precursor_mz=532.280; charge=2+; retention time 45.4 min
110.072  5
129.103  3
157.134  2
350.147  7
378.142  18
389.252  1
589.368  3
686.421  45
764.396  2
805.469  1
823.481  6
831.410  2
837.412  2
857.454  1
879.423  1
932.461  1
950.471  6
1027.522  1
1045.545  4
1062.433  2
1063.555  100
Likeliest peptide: (pyro)-QEHPSIRTL 99%
Modifications: cyclisation to pyroglutamate on the N-terminus
Share of listed intensity explained: 89%
Bonds covered: 6 of 8
Protein: Importin-5 (IPO5, O00410)
Protein positions: 184-192
Organism: Homo sapiens
Observed mass: 1062.545 Da
Annotation:
m/z 110.072: imm. H
m/z 350.147: a3
m/z 378.142: b3
m/z 389.252: y3
m/z 589.368: y5
m/z 686.421: y6
m/z 805.469: y7-H2O
m/z 823.481: y7
m/z 831.410: b7
m/z 932.461: b8
m/z 1063.555: precursor

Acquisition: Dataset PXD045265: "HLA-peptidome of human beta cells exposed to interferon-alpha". The sample was sourced from Homo sapiens. Sample details: strain: ECN90 beta-cell line; material: pancreatic beta cells; treatment: interferon-alpha; fraction: odd HPLC fractions pool. Digestion: none; peptides measured without protease treatment. Instrument of acquisition: Q Exactive HF.